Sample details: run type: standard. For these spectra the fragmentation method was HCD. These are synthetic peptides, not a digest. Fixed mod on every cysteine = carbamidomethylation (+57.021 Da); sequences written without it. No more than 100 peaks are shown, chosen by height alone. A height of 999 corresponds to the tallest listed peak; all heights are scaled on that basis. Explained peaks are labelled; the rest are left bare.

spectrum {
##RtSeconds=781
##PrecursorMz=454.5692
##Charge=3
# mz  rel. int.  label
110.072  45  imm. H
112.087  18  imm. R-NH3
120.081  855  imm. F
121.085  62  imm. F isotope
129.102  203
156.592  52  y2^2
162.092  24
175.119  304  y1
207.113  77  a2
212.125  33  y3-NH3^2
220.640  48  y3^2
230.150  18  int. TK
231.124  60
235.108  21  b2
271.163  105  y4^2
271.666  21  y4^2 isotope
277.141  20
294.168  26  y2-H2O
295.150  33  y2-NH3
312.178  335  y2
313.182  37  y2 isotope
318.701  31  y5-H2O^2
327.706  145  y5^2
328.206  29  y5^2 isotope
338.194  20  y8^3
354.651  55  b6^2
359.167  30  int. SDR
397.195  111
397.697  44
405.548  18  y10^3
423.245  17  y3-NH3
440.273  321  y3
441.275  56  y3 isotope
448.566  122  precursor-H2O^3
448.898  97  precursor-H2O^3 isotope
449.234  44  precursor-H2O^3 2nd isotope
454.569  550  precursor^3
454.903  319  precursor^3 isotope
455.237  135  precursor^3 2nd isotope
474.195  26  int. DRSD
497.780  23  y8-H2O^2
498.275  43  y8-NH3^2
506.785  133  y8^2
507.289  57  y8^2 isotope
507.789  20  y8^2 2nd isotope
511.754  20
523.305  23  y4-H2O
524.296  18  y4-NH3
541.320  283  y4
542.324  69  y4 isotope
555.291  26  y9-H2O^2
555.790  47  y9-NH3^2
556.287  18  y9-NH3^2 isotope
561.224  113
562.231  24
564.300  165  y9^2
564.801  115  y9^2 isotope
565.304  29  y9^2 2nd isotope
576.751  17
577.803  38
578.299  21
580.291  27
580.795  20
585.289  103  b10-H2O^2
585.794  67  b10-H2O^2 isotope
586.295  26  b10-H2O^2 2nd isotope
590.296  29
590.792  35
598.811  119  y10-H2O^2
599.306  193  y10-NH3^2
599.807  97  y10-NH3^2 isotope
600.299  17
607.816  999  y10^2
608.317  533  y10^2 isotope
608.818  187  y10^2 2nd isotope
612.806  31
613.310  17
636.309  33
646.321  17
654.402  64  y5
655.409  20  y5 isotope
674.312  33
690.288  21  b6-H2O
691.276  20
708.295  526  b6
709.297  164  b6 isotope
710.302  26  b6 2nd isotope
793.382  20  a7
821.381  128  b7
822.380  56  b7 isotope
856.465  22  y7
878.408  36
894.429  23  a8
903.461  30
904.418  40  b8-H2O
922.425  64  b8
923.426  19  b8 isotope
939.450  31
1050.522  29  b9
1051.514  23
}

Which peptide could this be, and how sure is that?
FSDRSDLTKHR, 0.99